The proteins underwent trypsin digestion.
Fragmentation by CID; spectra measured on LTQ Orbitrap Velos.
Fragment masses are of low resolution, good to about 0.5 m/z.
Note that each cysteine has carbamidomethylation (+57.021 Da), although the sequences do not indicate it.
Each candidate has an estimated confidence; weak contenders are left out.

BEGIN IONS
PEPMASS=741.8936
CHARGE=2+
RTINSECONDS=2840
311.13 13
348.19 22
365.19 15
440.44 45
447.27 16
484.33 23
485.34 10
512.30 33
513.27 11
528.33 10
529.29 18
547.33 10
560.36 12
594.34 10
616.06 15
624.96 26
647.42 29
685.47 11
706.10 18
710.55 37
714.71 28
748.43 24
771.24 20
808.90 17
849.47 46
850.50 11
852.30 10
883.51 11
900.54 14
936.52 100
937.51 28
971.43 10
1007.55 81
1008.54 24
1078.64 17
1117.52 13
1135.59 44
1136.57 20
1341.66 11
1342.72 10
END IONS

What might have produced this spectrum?
FSLGAASTTSLVNSK - secure

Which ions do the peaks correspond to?
936.52 [y9] | 1007.55 [y10] | 849.47 [y8] | 1135.59 [y12] | 647.42 [y6] | 937.51 [y9 isotope] | 624.96 [y13++] | 1008.54 [y10 isotope] | 748.43 [y7] | 348.19 [y3 or b3] | 1136.57 [y12 isotope] | 529.29 [b6-H2O] | 1078.64 [y11] | 447.27 [y4] | 1117.52 [b12-H2O or y12-H2O] | 560.36 [y5] | 850.50 [y8 isotope] | 547.33 [b6]